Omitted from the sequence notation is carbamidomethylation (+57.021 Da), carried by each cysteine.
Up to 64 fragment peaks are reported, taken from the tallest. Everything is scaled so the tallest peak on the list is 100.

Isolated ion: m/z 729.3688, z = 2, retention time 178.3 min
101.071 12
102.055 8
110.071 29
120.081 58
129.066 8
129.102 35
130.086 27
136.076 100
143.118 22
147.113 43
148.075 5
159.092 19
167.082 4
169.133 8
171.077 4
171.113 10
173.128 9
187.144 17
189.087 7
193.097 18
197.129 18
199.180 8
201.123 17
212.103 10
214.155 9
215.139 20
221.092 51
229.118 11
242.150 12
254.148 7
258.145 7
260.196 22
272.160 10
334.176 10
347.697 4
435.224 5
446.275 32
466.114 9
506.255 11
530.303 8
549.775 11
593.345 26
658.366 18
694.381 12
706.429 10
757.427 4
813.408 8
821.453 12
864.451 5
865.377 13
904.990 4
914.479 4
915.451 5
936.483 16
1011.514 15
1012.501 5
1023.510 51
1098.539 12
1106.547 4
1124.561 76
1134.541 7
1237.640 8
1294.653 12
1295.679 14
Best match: YGITSDDIFWLK
Certainty: 99%
Mods: none
Chemical formula: C70H100N14O20
Error: -0.5 ppm
Matched intensity: 72%
Cleavages seen: 11 of 11
From protein: Thioredoxin reductase 2, mitochondrial (TXNRD2, Q9NNW7)
Organism: Homo sapiens
Neutral mass: 1456.723 Da
Order not shown by the fragments: none
Ions assigned:
  136.076 imm. Y
  1124.561 y9
  120.081 imm. F
  221.092 b2
  1023.510 y8
  147.113 y1
  129.102 y1-H2O
  446.275 y3
  130.086 y1-NH3
  593.345 y4
  260.196 y2
  143.118 int(GI-CO)
  215.139 int(IT)
  159.092 imm. W
  197.129 int(IT-H2O)
  193.097 a2
  187.144 int(IT-CO)
  201.123 int(DI-CO)
  936.483 y7
  821.453 y6
  1294.653 y11
  229.118 int(DI)
  334.176 b3
  272.160 int(GIT)
  706.429 y5
  171.113 int(GI)
  1237.640 y10
  189.087 int(TS)
  254.148 int(GIT-H2O)
  435.224 b4
  1106.547 y9-H2O
  171.077 int(TS-H2O)

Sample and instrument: Source species: Homo sapiens. Sample conditions: method: Q Exactive, LC-MS/MS. The technique used to fragment the peptides was HCD.